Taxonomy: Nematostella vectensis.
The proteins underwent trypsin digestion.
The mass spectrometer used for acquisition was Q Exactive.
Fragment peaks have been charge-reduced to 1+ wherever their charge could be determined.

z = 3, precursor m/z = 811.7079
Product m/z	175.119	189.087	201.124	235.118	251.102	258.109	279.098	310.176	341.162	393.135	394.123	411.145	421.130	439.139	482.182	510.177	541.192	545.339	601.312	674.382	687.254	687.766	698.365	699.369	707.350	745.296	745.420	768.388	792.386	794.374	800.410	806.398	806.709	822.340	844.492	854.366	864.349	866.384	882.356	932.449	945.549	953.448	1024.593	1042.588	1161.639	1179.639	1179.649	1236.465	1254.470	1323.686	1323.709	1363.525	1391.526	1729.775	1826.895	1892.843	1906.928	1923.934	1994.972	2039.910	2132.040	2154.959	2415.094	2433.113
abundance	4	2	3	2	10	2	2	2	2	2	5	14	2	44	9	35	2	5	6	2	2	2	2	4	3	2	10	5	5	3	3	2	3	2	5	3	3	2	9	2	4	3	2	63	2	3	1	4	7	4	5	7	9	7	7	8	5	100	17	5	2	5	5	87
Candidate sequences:
#1 C[Pyro-carbamidomethyl]GTHAPGWMEGSHPTVAEGIVTR [70%]
Observed mass: 2432.102 Da
Labelled peaks:
175.119 y1
201.124 int TV
235.118 int HP
258.109 int AEG
341.162 int PGW
411.145 a4
421.130 b4-H2O
439.139 b4
482.182 b9-H2O++
510.177 b5
545.339 y5
674.382 y6
687.254 b13-H2O++
745.420 y7
792.386 y15++
844.492 y8
945.549 y9
1024.593 y10-H2O
1042.588 y10
1161.639 y11-H2O
1179.649 y11
1236.465 b12-H2O
1254.470 b12
1323.709 y13
1363.525 a13
1391.526 b13
1826.895 y17
1906.928 y18-NH3
1923.934 y18
1994.972 y19
2132.040 y20
2433.113 p